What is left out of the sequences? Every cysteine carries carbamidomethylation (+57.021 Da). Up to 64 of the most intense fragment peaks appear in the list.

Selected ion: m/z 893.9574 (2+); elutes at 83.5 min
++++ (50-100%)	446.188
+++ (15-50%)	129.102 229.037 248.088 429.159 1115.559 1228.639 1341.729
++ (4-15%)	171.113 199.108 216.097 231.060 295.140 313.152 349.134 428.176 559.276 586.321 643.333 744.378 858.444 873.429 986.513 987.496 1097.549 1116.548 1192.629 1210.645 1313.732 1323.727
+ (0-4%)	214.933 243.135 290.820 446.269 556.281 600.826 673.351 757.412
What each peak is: PT-CO internal (171.113), PT internal (199.108), SQ internal (216.097), y2-NH3+ (231.060), EI internal (243.135), y2+ (248.088), PTN-H2O internal (295.140), PTN internal (313.152), y3+ (349.134), y4-H2O+ (428.176), y4-NH3+ (429.159), y4+ (446.188), y5+ (559.276), b5+ (586.321), b6+ (673.351), b8+ (873.429), b9+ (986.513), b10-H2O+ (1097.549), b10+ (1115.559), b11+ (1228.639), a12+ (1313.732), b12-H2O+ (1323.727), b12+ (1341.729)
Match: KESQISAEIELLPTND [very high, 99%]
Modified residues: none | Elemental formula: C76H127N19O30 | Theoretical neutral mass: 1785.8996 Da | Error: +0.3 ppm | Explained intensity: 79% | Bonds covered: 9 of 15 | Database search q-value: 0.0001 | Observed mass: 1785.900 Da | Stretches of unproven order: K1-I5, A7-E8, N15-D16

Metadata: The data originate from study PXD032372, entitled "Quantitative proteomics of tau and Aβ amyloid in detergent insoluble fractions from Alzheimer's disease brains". Material from Homo sapiens was analysed. Conditions of this sample: material: frontal cortex; clinical group: Alzheimer's disease. Protein cleavage by Lys-N. Instrument used: Orbitrap Eclipse. Fragmentation used: HCD.